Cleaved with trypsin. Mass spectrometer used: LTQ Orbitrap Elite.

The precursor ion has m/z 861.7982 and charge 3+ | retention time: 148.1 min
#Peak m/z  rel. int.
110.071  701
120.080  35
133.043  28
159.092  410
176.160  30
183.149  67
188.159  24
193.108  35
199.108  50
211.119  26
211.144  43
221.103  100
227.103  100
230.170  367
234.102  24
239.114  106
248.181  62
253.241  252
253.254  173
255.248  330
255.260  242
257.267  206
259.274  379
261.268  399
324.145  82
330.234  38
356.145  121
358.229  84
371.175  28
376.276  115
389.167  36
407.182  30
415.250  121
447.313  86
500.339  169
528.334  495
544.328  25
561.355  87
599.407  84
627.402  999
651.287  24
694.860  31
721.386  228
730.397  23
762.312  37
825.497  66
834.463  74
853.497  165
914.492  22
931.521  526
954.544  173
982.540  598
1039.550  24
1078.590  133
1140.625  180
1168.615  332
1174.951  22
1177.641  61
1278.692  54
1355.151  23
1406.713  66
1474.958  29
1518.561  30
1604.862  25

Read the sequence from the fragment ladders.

Precursor m/z = 861.7982, charge = 3+, neutral mass = 2582.373 Da.

In the y series, reading runs from the C-terminus and begins at water plus a proton (19.018):
y1 376.276: +357.258 = K(+229.16)
y2 447.313: +71.037 = A
y3 561.355: +114.042 = N
y4 721.386: +160.031 = C(+57.02)
y5 834.463: +113.077 = L/I
y6 931.521: +97.058 = P
y7 1078.590: +147.069 = F
Whole peptide (MH+) minus the last y ion: 1504.79 = an open gap

Stepping through the b ions from the N-terminus, beginning from a proton (1.007):
b1 358.229: +357.222 = Q with the terminal +229.16
b2 415.250: +57.021 = G
b3 528.334: +113.084 = L/I
b4 627.402: +99.068 = V
b6 853.497: +226.095 = a gap that could be E + P
b7 982.540: +129.043 = E
b8 1168.615: +186.075 = W
b10 1406.713: +238.098 = a gap that could be H + T

The complement of y 1078.590 lies 99.08 from b 1406.713: V

Combined: [TMT6plex]-QGLV<226.095>EW<238.098>VFPLC[Carbamidomethyl]NAK[TMT6plex]. These steps give only the mass of each gap. L stands for leucine or isoleucine, which have the same mass.

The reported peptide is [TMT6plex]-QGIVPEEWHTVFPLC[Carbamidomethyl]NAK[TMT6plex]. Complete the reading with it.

226.095: PE, 226.095 by calculation
238.098: HT, 238.107 by calculation
The peptide's calculated mass is 2582.372 Da.

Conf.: confident, 99%
Peaks accounted for: 110.071 = Imm-H, 120.080 = Imm-F, 133.043 = Imm-C(cam), 159.092 = Imm-W, 183.149 = int(PL-CO), 199.108 = int(PE-CO), 211.119 = int(HT-CO), 211.144 = int(PL), 221.103 = int(HT-H2O), 227.103 = int(PE), 230.170 = cleaved tag, 239.114 = int(HT), 324.145 = int(WH), 330.234 = a1, 356.145 = int(PEE), 358.229 = b1, 371.175 = int(PLC[Carbamidomethyl]), 376.276 = y1, 415.250 = b2, 447.313 = y2, 500.339 = a3, 528.334 = b3, 544.328 = y3-NH3, 561.355 = y3, 599.407 = a4, 627.402 = b4, 694.860 = b10-H2O^2, 721.386 = y4, 825.497 = a6, 834.463 = y5, 853.497 = b6, 914.492 = y6-NH3, 931.521 = y6, 954.544 = a7, 982.540 = b7, 1078.590 = y7, 1140.625 = a8, 1168.615 = b8, 1406.713 = b10